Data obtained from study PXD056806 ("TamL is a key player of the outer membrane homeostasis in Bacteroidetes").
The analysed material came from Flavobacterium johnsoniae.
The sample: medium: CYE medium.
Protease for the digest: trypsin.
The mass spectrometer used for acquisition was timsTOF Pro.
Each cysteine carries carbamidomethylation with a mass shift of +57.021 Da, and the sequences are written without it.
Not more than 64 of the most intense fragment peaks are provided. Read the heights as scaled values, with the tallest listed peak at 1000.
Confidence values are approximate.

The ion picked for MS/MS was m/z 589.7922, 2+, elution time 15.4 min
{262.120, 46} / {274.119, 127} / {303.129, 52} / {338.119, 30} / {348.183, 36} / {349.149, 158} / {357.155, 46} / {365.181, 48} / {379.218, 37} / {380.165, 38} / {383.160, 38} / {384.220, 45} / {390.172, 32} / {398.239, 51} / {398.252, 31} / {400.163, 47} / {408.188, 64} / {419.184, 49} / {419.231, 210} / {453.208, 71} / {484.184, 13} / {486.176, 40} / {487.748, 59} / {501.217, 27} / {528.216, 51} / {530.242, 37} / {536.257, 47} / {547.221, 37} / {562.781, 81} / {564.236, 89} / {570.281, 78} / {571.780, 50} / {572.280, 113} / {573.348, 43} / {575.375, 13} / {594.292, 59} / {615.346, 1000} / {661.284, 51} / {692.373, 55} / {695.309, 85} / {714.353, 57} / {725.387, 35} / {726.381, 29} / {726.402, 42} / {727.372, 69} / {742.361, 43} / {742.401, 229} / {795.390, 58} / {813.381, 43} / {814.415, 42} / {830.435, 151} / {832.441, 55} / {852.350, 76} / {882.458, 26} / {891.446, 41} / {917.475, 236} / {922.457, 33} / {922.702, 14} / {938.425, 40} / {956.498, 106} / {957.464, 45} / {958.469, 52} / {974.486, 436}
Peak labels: y3 = 348.183 | y4 = 419.231 | y6 = 615.346 | y8 = 830.435 | y9 = 917.475 | y10 = 974.486 | y10(2+) = 487.748 | b3 = 262.120 | b4 = 349.149 | b6 = 564.236 | b7 = 661.284 | y7-H2O = 725.387 | y7-NH3 = 726.381 | y10-H2O = 956.498 | y10-NH3 = 957.464 | b6-NH3 = 547.221 | b8-H2O = 742.361 | b9-H2O = 813.381 | internal SSQ = 303.129 | y10-NH3 M+1 = 958.469
Putative IDs:
* GFGSSQPVASNK - 99%
Elemental formula: C50H79N15O18
Calculated mass: 1177.5728 Da
Mass error: -2.5 ppm
Cleavages seen: 7 of 11
Measured neutral mass: 1177.570 Da